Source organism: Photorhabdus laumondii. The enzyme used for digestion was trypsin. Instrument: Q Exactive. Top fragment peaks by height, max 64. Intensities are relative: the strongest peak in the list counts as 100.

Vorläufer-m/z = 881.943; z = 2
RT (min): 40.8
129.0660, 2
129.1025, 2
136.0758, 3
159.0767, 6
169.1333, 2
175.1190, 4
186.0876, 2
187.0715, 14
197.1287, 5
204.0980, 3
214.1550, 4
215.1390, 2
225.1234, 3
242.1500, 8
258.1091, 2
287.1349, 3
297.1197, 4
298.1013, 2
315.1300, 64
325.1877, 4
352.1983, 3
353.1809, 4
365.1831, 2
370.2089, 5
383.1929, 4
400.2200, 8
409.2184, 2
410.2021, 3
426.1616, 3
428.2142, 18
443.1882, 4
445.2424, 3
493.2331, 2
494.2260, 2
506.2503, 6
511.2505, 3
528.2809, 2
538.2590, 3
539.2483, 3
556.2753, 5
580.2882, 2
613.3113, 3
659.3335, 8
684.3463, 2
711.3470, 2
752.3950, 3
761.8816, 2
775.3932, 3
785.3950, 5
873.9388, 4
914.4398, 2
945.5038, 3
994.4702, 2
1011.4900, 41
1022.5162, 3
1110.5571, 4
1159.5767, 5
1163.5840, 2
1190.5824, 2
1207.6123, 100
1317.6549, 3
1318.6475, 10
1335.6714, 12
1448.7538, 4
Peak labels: int AG at 129.0660, imm Y at 136.0758, a2 at 159.0767, int PV-CO at 169.1333, y1 at 175.1190, b2 at 187.0715, int PV at 197.1287, int QI-CO at 214.1550, int QI at 242.1500, int EQ at 258.1091, a3 at 287.1349, b3-H2O at 297.1197, b3-NH3 at 298.1013, b3 at 315.1300, int QPV at 325.1877, int QIQ at 370.2089, a4 at 400.2200, y3 at 409.2184, b4-H2O at 410.2021, b4 at 428.2142, y9++ at 506.2503, a5 at 528.2809, b5-H2O at 538.2590, b5-NH3 at 539.2483, b5 at 556.2753, y5 at 613.3113, y12-H2O++ at 659.3335, y6 at 684.3463, b7 at 752.3950, y7 at 785.3950, y8 at 914.4398, y9-NH3 at 994.4702, y9 at 1011.4900, y10 at 1110.5571, y12-H2O at 1317.6549, y12-NH3 at 1318.6475, y12 at 1335.6714, y13 at 1448.7538
Best hit: GEQIQPVPETAGFYAR, 95%
Modifications: none; Monoisotopic mass: 1761.8686 Da; Backbone bonds with an ion: 12 of 15; Observed mass: 1761.871 Da; Stretches of unproven order: G1-E2, G12-F13, Y14-A15